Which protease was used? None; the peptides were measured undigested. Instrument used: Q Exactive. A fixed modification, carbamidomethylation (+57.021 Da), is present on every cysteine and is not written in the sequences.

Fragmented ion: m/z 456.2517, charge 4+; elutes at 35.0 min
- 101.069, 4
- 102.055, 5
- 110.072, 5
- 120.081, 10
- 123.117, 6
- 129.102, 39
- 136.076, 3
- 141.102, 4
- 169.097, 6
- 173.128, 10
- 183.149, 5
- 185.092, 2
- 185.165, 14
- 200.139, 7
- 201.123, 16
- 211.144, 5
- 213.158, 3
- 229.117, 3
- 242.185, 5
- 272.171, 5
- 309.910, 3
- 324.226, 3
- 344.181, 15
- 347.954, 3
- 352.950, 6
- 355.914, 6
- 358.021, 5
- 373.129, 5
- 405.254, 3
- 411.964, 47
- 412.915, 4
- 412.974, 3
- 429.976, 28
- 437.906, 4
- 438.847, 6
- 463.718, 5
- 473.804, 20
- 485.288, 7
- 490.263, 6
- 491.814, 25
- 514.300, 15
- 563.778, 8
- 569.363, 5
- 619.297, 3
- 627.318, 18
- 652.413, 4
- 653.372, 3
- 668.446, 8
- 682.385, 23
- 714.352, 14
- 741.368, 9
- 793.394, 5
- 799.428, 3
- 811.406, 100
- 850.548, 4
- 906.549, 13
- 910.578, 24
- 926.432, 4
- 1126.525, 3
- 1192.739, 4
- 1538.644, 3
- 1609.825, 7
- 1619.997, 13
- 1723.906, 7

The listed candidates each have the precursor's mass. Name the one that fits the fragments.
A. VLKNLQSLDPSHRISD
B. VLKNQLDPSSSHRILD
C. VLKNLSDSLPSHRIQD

Answer A: VLKNLQSLDPSHRISD. b and y ions matched to peaks: 10 for A, 5 for B and 3 for C.

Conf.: 99%
Peak labels:
ion	m/z
y4	490.263
y5	627.318
y6	714.352
y7	811.406
y8	926.432
y8^2	463.718
y10^2	563.778
y13^2	741.368
y14	1609.825
b2	213.158
y7-H2O	793.394
y11-NH3^2	619.297
b3-NH3	324.226
a2	185.165
immonium Q	101.069
immonium H	110.072